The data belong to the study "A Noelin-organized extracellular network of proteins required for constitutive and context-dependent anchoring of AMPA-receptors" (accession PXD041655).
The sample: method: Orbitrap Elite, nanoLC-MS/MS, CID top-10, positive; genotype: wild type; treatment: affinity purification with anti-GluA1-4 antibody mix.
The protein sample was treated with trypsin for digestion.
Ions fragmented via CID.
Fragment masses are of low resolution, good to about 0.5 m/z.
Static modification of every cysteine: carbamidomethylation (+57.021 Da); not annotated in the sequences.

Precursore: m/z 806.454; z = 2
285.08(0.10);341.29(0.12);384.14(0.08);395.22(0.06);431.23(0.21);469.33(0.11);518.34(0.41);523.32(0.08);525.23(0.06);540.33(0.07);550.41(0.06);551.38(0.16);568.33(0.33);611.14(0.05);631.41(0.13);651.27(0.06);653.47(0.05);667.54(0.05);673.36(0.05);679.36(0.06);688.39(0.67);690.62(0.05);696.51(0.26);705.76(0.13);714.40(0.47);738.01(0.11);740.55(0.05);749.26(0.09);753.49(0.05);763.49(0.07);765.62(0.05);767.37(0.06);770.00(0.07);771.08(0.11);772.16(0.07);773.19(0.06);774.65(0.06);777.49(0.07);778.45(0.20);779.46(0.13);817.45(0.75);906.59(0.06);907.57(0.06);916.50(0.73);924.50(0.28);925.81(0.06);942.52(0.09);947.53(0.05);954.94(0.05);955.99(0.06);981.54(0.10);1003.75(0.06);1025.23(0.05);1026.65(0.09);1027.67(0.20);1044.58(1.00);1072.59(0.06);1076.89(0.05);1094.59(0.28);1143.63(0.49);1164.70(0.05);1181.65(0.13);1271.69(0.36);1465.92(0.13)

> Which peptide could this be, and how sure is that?
ALK[+27.9949]QVQVEGLSGNIK (prob. 90%)

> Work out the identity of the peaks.
341.29 [b3], 431.23 [y4], 469.33 [b4], 518.34 [y5], 540.33 [a5], 550.41 [b5-H2O], 551.38 [b5-NH3], 568.33 [b5], 631.41 [y6], 679.36 [b6-NH3], 688.39 [y7], 696.51 [b6], 714.40 [y13^2], 771.08 [y14^2], 777.49 [b7-H2O], 778.45 [b7-NH3], 779.46 [b7-NH3 isotope], 817.45 [y8], 906.59 [b8-H2O], 907.57 [b8-NH3], 916.50 [y9], 924.50 [b8], 981.54 [b9], 1026.65 [y10-H2O], 1044.58 [y10], 1094.59 [b10], 1143.63 [y11], 1164.70 [b11-NH3], 1181.65 [b11], 1271.69 [y12], 1465.92 [b14]

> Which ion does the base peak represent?
For m/z 1044.58, the assignment is y10: the last 10 residues (QVEGLSGNIK), charge 1+.